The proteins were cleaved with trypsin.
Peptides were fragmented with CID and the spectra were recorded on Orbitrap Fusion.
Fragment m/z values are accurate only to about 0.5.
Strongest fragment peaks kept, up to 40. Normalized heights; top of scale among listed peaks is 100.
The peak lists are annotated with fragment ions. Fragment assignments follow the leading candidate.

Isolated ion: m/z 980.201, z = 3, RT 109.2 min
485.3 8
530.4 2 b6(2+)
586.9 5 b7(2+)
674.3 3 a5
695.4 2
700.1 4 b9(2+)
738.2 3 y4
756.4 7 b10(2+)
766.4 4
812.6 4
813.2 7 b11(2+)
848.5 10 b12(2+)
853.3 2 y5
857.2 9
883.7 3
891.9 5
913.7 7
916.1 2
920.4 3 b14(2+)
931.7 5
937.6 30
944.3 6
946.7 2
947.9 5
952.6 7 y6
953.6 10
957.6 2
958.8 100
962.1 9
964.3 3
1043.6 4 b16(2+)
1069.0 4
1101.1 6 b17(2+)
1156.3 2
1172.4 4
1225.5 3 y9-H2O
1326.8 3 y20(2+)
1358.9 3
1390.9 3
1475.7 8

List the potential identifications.
(+229.16)-GQTEGK(+229.16)IPELLASGM(+15.99)VDNM(+15.99)TK(+229.16) (0.99)

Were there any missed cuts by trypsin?
Yes; the enzyme missed 1, after K6.

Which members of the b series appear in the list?
b6, b7, b9, b10, b11, b12, b14, b16 and b17.

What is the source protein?
Leukocyte elastase inhibitor (SERPINB1, P30740), residues 138 to 158.

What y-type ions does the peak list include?
y4, y5, y6 and y20.